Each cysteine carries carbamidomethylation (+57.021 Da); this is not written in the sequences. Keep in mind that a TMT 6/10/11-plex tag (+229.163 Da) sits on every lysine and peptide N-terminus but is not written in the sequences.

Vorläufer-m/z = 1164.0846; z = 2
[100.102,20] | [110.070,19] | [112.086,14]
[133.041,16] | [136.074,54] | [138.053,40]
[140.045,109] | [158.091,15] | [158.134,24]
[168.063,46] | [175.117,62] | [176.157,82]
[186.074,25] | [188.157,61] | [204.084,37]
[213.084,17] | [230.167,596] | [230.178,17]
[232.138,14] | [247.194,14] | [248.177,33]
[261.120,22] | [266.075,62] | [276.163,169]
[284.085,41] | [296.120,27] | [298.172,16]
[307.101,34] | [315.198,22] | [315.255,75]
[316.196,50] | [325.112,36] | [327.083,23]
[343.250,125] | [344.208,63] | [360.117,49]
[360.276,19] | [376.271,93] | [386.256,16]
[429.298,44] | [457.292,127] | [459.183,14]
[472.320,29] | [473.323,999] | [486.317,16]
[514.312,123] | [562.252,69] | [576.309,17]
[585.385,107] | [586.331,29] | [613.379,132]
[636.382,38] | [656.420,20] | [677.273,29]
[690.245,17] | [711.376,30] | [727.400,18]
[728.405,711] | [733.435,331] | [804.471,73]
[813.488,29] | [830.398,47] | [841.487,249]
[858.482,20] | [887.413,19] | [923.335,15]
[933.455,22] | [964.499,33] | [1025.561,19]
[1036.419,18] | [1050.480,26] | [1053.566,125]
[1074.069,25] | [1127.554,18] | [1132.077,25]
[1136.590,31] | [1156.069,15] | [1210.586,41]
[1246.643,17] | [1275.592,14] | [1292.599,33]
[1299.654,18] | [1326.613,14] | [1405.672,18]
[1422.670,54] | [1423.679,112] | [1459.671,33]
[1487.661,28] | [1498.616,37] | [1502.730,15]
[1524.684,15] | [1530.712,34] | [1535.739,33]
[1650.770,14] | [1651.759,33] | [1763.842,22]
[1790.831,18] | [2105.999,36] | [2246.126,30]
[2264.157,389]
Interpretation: LNGVDLPDM[Oxidation]YCAPYPK (confidence 99%)
Mods: oxidation on M9
Chemical formula: C99[13C]8H165N21[15N]2O30S2
Mass error: -8.5 ppm
Explained intensity: 62%
Cleavages seen: 14 of 15
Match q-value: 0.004
From protein: Uncharacterized protein (NEMVEDRAFT_v1g241536, A7RYC8)
Position in protein: 174-189
Protein's organism: Nematostella vectensis
Neutral mass: 2326.155 Da
Stretches of unproven order: P7-D8
Matched peaks: 473.323 [y2+], 728.405 [b5+], 230.167 [intact tag], 733.435 [y4+], 841.487 [b6+], 613.379 [b4+], 457.292 [b2+], 343.250 [b1+], 1053.566 [b8+], 514.312 [b3+], 585.385 [a4+], 376.271 [y1+], 315.255 [a1+], 804.471 [y5+], 136.074 [imm Y], 1422.670 [y10-CH4SO+], 360.117 [int. PDM[Oxidation]], 429.298 [a2+], 636.382 [y3+], 964.499 [y6+], 711.376 [b5-NH3+], 813.488 [a6+], 1132.077 [prec-CH4SO++], 261.120 [int. PY], 1299.654 [b10-CH4SO+], 1790.831 [b14-CH4SO+], 1127.554 [y7+], 213.084 [int. PD], 486.317 [a3+], 133.041 [imm C(cam)]

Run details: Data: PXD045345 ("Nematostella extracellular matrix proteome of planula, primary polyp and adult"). Organism(s): Nematostella vectensis. The protease here was trypsin. Recorded on Q Exactive.